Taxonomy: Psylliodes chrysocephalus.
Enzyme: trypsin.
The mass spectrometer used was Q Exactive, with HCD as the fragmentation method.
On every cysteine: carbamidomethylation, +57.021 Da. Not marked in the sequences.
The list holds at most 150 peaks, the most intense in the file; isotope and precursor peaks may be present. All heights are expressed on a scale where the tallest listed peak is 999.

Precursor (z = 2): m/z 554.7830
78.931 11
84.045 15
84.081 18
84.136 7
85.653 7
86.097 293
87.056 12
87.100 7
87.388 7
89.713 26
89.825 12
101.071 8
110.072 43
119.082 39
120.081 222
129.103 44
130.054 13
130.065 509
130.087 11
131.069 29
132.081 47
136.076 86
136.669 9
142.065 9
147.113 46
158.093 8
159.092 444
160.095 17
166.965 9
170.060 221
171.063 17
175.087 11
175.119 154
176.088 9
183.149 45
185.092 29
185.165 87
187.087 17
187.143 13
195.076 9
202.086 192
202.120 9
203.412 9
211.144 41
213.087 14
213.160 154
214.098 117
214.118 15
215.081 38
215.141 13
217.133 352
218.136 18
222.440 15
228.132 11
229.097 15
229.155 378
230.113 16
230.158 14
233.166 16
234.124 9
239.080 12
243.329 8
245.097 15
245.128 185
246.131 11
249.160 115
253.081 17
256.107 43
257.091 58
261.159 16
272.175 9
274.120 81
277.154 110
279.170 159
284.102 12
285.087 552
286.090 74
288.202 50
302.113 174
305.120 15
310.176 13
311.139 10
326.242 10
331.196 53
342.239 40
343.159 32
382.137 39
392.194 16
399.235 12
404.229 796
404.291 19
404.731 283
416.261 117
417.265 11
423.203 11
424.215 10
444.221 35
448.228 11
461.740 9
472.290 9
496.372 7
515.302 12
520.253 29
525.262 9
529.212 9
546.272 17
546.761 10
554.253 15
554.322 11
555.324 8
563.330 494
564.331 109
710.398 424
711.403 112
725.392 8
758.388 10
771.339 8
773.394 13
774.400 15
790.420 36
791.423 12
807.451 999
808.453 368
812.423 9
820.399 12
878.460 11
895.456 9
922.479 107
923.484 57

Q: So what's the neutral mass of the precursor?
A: It is 1107.551 Da, since (m/z − 1.00728) × 2 gives that value.

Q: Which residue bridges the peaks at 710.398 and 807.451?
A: Between the peaks lies a gap of 97.053, matching proline (P), for which the residue mass is 97.053.

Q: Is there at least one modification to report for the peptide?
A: No modifications to list.

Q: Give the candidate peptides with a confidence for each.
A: WDPFFQLR
Match probability: 99%

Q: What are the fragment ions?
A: imm. Q-NH3 (84.045) | imm. L/I (86.097) | imm. L/I M+1 (87.100) | imm. Q (101.071) | imm. F (120.081) | y(1)-NH3 (158.093) | imm. W (159.092) | imm. W M+1 (160.095) | y(1) (175.119) | internal DP-CO (185.092) | internal DP (213.087) | internal PF-CO (217.133) | internal PF-CO M+1 (218.136) | internal PF (245.128) | internal PF M+1 (246.131) | a(2) (274.120) | b(2)-H2O (284.102) | y(2) (288.202) | b(2) (302.113) | internal PFF (392.194) | y(3)-NH3 (399.235) | y(6)(2+) (404.229) | y(6)(2+) M+1 (404.731) | y(3) (416.261) | y(3) M+1 (417.265) | internal FFQ (423.203) | y(7)(2+) (461.740) | internal PFFQ (520.253) | precursor-NH3(2+) (546.272) | y(4) (563.330) | y(4) M+1 (564.331) | y(5) (710.398) | y(5) M+1 (711.403) | y(6)-NH3 (790.420) | y(6)-NH3 M+1 (791.423) | y(6) (807.451) | y(6) M+1 (808.453) | y(7) (922.479) | y(7) M+1 (923.484)

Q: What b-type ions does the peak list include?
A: b2.

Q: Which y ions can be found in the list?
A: y1, y2, y3, y4, y5, y6 and y7.

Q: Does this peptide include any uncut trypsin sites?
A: Count: 0.

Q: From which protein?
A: NADH dehydrogenase [ubiquinone] 1 alpha subcomplex subunit 9, mitochondrial (PSYICH_LOCUS11014, A0A9P0GI26), residues 309 to 316.